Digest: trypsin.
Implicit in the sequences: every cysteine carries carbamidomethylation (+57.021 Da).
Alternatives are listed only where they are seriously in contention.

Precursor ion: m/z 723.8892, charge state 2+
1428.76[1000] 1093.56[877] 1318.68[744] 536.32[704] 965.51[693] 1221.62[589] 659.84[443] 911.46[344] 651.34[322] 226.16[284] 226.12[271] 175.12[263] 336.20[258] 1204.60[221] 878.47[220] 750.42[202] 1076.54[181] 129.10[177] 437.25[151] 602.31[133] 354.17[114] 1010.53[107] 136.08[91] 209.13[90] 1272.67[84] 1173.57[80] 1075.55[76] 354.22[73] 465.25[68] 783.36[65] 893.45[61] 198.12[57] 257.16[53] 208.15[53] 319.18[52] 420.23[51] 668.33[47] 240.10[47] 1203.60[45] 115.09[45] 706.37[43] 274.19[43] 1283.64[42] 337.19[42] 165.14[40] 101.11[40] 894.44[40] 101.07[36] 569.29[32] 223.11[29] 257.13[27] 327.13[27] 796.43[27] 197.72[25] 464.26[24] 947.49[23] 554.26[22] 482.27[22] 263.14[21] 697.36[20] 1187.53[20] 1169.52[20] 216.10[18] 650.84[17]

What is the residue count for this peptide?
Length: 12 residues.

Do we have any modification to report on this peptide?
No, there is none to report.

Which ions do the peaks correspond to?
1093.56 = y9, 1318.68 = y11, 536.32 = y4, 965.51 = y8, 1221.62 = y10, 659.84 = y11 2+, 911.46 = b8, 651.34 = y5, 226.16 = b2, 226.12 = PQ internal, 175.12 = y1, 336.20 = b3-H2O, 1204.60 = y10-NH3, 878.47 = y7, 750.42 = y6, 1076.54 = y9-NH3, 437.25 = y3, 602.31 = y10-H2O 2+, 1010.53 = b9, 136.08 = Imm-Y, 209.13 = b2-NH3, 1075.55 = y9-H2O, 465.25 = b4-NH3, 893.45 = b8-H2O, 198.12 = PQ-CO internal, 257.16 = y2-NH3, 208.15 = b2-H2O, 420.23 = y3-NH3, 668.33 = PQQSQV internal, 1203.60 = y10-H2O, 274.19 = y2, 337.19 = b3-NH3, 101.11 = a1, 894.44 = b8-NH3, 257.13 = QQ internal, 796.43 = b7, 464.26 = b4-H2O, 947.49 = y8-H2O, 482.27 = b4, 263.14 = VY internal, 697.36 = b6, 216.10 = QS internal, 650.84 = y11-H2O 2+

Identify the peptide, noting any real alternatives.
KPQQSQVDVYVR
Posterior probability: 0.99

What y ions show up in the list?
y1, y2, y3, y4, y5, y6, y7, y8, y9, y10 and y11.

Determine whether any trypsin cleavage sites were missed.
None were missed.